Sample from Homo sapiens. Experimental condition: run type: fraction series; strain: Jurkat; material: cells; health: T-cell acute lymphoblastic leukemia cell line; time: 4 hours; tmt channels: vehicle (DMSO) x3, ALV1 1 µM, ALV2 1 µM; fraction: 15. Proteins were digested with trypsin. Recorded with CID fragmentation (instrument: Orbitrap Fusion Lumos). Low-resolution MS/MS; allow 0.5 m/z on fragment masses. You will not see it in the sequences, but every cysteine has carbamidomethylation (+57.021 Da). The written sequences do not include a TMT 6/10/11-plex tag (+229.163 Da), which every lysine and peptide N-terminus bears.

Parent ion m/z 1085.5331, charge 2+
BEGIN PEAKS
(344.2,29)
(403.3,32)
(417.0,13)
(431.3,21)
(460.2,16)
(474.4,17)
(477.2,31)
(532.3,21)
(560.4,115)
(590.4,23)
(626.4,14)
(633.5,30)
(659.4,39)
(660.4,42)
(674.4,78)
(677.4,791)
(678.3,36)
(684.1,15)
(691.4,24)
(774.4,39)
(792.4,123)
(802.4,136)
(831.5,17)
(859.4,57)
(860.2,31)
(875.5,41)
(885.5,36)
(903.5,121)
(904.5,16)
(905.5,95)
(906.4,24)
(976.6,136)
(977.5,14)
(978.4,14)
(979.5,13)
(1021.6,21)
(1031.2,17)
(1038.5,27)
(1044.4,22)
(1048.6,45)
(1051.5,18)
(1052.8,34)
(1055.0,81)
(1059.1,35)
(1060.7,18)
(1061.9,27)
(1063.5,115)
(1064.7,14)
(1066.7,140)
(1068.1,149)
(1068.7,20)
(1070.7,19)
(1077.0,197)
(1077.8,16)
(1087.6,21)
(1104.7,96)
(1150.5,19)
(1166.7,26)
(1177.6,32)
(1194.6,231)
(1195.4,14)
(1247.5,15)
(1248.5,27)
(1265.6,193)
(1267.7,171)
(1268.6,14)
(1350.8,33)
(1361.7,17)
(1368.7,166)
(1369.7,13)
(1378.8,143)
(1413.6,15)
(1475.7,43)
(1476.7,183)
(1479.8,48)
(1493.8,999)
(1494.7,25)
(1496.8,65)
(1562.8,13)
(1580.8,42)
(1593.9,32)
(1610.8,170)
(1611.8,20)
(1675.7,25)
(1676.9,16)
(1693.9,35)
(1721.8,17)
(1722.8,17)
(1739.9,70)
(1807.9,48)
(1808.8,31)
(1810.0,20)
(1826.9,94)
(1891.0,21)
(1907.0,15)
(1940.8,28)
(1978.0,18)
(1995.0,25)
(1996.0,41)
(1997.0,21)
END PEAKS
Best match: NSENQTYQALDSLNTSR, 0.99
Mods: only the fixed ones
Monoisotopic mass: 2169.0501 Da
Explained intensity: 80%
Bond coverage: 15 of 16
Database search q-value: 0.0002
Protein match: DNA repair and recombination protein RAD54-like (RAD54L, Q92698)
Measured neutral mass: 2169.052 Da
Residues whose order the peaks leave open: T15-S16
Fragment assignments:
| m/z | ion |
|---|---|
| 477.2 | y4+ |
| 590.4 | y5+ +L |
| 677.4 | y6+ +S |
| 792.4 | y7+ +D |
| 905.5 | y8+ +L |
| 976.6 | y9+ +A |
| 1104.7 | y10+ +Q |
| 1267.7 | y11+ +Y |
| 1368.7 | y12+ +T |
| 1496.8 | y13+ +Q |
| 1610.8 | y14+ +N |
| 1739.9 | y15+ +E |
| 1826.9 | y16+ +S |
| 344.2 | b1+ +N |
| 431.3 | b2+ +S |
| 560.4 | b3+ +E |
| 674.4 | b4+ +N |
| 802.4 | b5+ +Q |
| 903.5 | b6+ +T |
| 1066.7 | b7+ +Y |
| 1194.6 | b8+ +Q |
| 1265.6 | b9+ +A |
| 1378.8 | b10+ +L |
| 1493.8 | b11+ +D |
| 1580.8 | b12+ +S |
| 1693.9 | b13+ +L |
| 1807.9 | b14+ +N |
| 1996.0 | b16+ +TS |
| 659.4 | y6-H2O+ |
| 660.4 | y6-NH3+ |
| 1087.6 | y10-NH3+ |
| 1479.8 | y13-NH3+ |
| 1593.9 | y14-NH3+ |
| 1721.8 | y15-H2O+ |
| 885.5 | b6-H2O+ |
| 1048.6 | b7-H2O+ |
| 1177.6 | b8-NH3+ |
| 1248.5 | b9-NH3+ |
| 1361.7 | b10-NH3+ |
| 1475.7 | b11-H2O+ |
| 1476.7 | b11-NH3+ |
| 1562.8 | b12-H2O+ |
| 1891.0 | b15-H2O+ |
| 1978.0 | b16-H2O+ |
| 403.3 | a2+ |
| 532.3 | a3+ |
| 875.5 | a6+ |
| 1038.5 | a7+ |
| 1166.7 | a8+ |
| 678.3 | y6+ M+1 |
| 904.5 | b6+ M+1 |
| 906.4 | y8+ M+1 |
| 977.5 | y9+ M+1 |
| 1268.6 | y11+ M+1 |
| 1369.7 | y12+ M+1 |
| 1494.7 | b11+ M+1 |
| 1611.8 | y14+ M+1 |
| 1997.0 | b16+ M+1 |